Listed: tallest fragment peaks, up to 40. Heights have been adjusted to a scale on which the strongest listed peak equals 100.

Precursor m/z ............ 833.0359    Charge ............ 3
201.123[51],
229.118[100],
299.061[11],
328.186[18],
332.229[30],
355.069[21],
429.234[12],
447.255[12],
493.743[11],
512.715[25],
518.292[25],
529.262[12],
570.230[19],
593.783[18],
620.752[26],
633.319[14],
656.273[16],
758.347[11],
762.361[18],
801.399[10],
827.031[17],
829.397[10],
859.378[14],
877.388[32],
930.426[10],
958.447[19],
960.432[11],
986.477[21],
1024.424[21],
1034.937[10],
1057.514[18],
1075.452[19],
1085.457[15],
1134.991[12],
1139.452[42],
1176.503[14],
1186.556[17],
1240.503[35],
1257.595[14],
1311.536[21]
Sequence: VEVTKDEGQAEATN(deam)M(ox)DEDADGKK
Confidence in the match: 0.99
Modifications: deamidation on N14 and oxidation on M15 | Molecular formula: C99H161N27O46S | Precursor error: +2.0 ppm | Explained intensity: 90% | Bonds covered: 16 of 22 | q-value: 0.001 | Precursor neutral mass: 2496.086 Da | Order not shown by the fragments: V1-E2, K5-E7, G8-Q9, G21-K23
Fragment ions: 229.12 b2 | 201.12 a2 | 1139.45 y10 | 1240.50 y11 | 877.39 y8 | 332.23 y3 | 620.75 y11(2+) | 512.72 y9(2+) | 518.29 y5 | 1311.54 y12 | 986.48 b9 | 1024.42 y9 | 1075.45 y10-CH4SO | 570.23 y10(2+) | 762.36 y7 | 328.19 b3 | 1057.51 b10 | 593.78 b11(2+) | 827.03 precursor-H2O(3+) | 1186.56 b11 | 656.27 y12(2+) | 1085.46 y20(2+) | 1257.60 b12 | 1176.50 y11-CH4SO | 633.32 y6 | 859.38 y8-H2O | 447.26 y4 | 429.23 b4 | 1134.99 y21(2+) | 529.26 b10(2+) | 960.43 y9-CH4SO | 493.74 b9(2+) | 801.40 b7 | 1034.94 y19(2+)

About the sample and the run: Species sampled: Arabidopsis thaliana. Sample conditions: material: seedling nuclei; time: 10 days old; genotype: DEK3-GFP wild type; treatment: GFP immunoprecipitation; extract: anti-GFP pull-down of cross-linked nuclear extract. Digestion enzyme: trypsin. Run on Q Exactive, fragmented with HCD.